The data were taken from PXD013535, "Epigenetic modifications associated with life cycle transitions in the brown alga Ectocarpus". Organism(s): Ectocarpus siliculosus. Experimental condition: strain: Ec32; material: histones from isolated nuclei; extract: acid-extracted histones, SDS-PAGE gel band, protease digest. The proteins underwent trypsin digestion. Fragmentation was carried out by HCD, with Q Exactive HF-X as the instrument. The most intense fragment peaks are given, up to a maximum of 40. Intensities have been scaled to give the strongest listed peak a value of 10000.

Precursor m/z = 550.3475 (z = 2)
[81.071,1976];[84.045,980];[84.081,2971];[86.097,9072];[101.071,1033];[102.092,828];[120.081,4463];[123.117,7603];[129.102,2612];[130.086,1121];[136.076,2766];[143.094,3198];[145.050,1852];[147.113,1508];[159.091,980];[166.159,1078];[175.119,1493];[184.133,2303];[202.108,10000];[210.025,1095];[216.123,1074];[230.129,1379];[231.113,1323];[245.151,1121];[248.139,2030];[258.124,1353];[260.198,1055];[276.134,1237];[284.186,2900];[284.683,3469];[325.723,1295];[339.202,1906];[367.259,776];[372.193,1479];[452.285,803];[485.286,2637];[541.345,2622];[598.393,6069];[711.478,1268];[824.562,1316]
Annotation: y1 (147.113) | y2 (260.198) | y5 (598.393) | y6 (711.478) | y7 (824.562) | b2 (276.134) | y1-18 (129.102) | y1-17 (130.086) | b2-18 (258.124) | b3-17 (372.193) | a1 (101.071) | a2 (248.139) | precursor-18^2 (541.345) | internal-PLQ (339.202) | internal-LPLQ (452.285) | imm(Q-17) (84.045) | imm(K-17) (84.081) | imm(L/I) (86.097) | imm(F) (120.081)
Proposed sequence: QFLLPLQLK
Est. probability: 99%
Other candidates: none found
Chemical formula: C54H90N12O12; Calculated mass: 1098.6801 Da; Mass error: +0.3 ppm; Share of listed intensity explained: 47%; Bonds covered: 5 of 8; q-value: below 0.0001; Organism: Ectocarpus siliculosus